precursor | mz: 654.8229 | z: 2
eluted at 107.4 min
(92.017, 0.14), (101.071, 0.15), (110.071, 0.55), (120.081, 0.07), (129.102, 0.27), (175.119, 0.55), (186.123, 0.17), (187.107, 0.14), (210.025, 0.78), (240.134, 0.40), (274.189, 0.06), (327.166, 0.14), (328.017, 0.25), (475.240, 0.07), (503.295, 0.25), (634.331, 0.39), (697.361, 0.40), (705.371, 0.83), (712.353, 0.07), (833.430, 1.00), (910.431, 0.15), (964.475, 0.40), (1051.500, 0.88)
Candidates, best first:
  ASVSMQAMTQVR (0.99)
Modified residues: none; Elemental formula: C52H93N17O18S2; Theoretical neutral mass: 1307.6326 Da; Share of listed intensity explained: 64%; Backbone bonds with an ion: 8 of 11; Source protein: Flagellar hook-basal body complex protein FliE (fliE, Q88ET3); Observed mass: 1307.631 Da
Fragment assignments: 833.430 y7 | 1051.500 y9 | 705.371 y6 | 175.119 y1 | 964.475 y8 | 240.134 b3-H2O | 634.331 y5 | 503.295 y4 | 101.071 imm Q | 187.107 int(SV) | 327.166 b4-H2O | 274.189 y2

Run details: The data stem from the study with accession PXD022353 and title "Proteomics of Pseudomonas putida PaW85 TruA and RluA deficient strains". The sample originates from Pseudomonas putida KT2440. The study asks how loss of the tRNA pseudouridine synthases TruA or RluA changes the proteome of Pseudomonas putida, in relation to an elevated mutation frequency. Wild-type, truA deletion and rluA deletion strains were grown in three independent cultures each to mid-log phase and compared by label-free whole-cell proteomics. Recorded for this sample: strain: PaW85 (KT2440 isogenic); material: whole cells; genotype: rluA deletion; medium: M9 glucose + casamino acids; time: mid-log phase. Enzymatic digestion was performed using trypsin. Acquisition was done on LTQ Orbitrap XL.